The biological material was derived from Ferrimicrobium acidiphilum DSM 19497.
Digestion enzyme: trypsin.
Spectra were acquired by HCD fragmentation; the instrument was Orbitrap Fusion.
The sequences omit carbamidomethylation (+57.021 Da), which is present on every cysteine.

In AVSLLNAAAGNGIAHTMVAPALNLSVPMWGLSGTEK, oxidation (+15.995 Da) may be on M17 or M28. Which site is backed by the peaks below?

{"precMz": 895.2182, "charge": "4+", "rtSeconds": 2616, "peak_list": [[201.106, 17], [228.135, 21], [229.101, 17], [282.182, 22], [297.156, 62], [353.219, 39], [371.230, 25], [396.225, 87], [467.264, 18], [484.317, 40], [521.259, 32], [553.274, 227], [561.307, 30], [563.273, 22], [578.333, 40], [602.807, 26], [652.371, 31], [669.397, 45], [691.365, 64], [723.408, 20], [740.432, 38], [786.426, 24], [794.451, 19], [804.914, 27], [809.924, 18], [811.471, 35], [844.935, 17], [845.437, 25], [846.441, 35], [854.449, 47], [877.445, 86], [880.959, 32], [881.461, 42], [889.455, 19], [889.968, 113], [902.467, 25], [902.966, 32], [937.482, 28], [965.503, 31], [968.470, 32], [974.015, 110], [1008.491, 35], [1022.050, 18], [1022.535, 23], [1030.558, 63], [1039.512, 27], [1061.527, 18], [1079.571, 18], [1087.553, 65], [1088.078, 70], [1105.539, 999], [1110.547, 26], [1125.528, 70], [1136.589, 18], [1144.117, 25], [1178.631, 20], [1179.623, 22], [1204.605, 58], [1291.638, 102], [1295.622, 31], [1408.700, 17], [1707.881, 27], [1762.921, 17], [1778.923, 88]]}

Putting the modification on M17 matches y10++ at 553.274, b19++ at 889.968 and y10+ at 1105.539; putting it on M28 does not. M17 is the modified position, so the peptide reads AVSLLNAAAGNGIAHTM[Oxidation]VAPALNLSVPMWGLSGTEK.

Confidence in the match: 0.99
Ions assigned: 1105.54 -> y10+, 553.27 -> y10++, 889.97 -> b19++, 974.02 -> b21++, 1291.64 -> y12+, 1778.92 -> b19+, 396.23 -> internal PALN, 877.45 -> y8+, 691.37 -> y7+, 1030.56 -> b22++, 1204.61 -> y11+, 854.45 -> b18++, 669.40 -> b7+, 881.46 -> b19-NH3++, 484.32 -> b5+, 353.22 -> b4-H2O+, 740.43 -> b8+, 811.47 -> b9+, 1008.49 -> y9+, 880.96 -> b19-H2O++, 521.26 -> y5+, 965.50 -> b11-NH3+, 652.37 -> b7-NH3+, 1707.88 -> b18+, 804.91 -> b17++, 602.81 -> y11++, 371.23 -> b4+, 845.44 -> b18-H2O++, 1144.12 -> b24++, 1022.54 -> b12-NH3+, 282.18 -> internal PAL, 228.14 -> internal LN, 723.41 -> b8-NH3+, 1178.63 -> b25-H2O++, 794.45 -> b9-NH3+, 1022.05 -> b22-NH3++, 1136.59 -> y34+++, 201.11 -> internal PM-CO, 229.10 -> internal PM